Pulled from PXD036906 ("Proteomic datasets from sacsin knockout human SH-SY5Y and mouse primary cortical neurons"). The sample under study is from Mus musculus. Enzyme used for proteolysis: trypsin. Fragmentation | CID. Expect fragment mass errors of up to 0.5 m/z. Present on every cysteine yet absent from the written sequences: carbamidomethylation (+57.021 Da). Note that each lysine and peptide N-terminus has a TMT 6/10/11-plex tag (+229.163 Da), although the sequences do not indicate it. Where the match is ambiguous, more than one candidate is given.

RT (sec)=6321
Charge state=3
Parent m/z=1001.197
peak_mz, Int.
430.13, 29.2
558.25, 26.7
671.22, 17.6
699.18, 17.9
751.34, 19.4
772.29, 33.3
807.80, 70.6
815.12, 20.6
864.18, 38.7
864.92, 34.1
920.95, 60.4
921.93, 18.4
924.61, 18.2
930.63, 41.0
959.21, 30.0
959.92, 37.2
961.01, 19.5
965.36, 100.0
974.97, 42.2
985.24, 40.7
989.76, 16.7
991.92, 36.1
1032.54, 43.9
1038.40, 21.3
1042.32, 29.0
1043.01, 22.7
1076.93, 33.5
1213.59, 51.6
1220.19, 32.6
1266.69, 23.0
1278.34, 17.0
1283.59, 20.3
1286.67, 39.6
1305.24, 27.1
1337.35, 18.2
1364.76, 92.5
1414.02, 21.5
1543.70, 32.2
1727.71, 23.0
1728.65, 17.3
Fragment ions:
430.13: y4
558.25: y5 +Q
671.22: y6 +I
1032.54: y10
815.12: y16++
1543.70: b14
772.29: b14++
807.80: b15++ +A
1727.71: b16 +I
864.18: b16++
920.95: b17++ +L
985.24: b18++ +E
1286.67: b24++
1364.76: b26++ +GV
1414.02: b27++ +V
1283.59: y26-H2O++
1213.59: b23-H2O++
1728.65: b16 13C
Match: GMGSSQLQNLGAAVAILEGCGSIQGVVR
Posterior probability: 90%
Mods: only the fixed ones
Monoisotopic mass: 3000.5688 Da
Intensity explained: 51%
Cleavages seen: 11 of 27
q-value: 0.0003
Source protein: Copper chaperone for superoxide dismutase (Ccs, Q9WU84)
Stretches of unproven order: G1-A12, A13-V14, G19-S22, G25-V26